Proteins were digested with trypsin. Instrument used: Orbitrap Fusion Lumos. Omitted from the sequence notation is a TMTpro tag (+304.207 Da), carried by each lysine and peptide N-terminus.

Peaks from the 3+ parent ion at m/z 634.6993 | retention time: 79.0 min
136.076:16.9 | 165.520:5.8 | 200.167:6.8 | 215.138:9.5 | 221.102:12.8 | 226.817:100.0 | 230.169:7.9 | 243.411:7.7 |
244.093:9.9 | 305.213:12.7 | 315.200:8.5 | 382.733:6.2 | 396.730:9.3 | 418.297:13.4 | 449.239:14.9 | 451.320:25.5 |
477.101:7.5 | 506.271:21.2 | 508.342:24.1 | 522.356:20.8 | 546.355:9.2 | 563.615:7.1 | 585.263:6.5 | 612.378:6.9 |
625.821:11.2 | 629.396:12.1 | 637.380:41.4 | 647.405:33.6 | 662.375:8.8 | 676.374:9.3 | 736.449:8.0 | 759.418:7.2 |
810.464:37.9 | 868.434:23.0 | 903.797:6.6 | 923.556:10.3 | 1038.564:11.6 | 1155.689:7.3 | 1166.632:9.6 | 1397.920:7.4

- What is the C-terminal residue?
  Lysine [K].

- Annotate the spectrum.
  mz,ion
637.380,y3
810.464,b4
647.405,b3
451.320,y1
508.342,y2
136.076,immonium Y
418.297,b1
305.213,tag ion
629.396,b3-H2O
1038.564,b6
923.556,b5
244.093,int(DQ)
1166.632,b7
546.355,b2
736.449,y4

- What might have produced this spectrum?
  LQTYIDQVEGK, probability 99%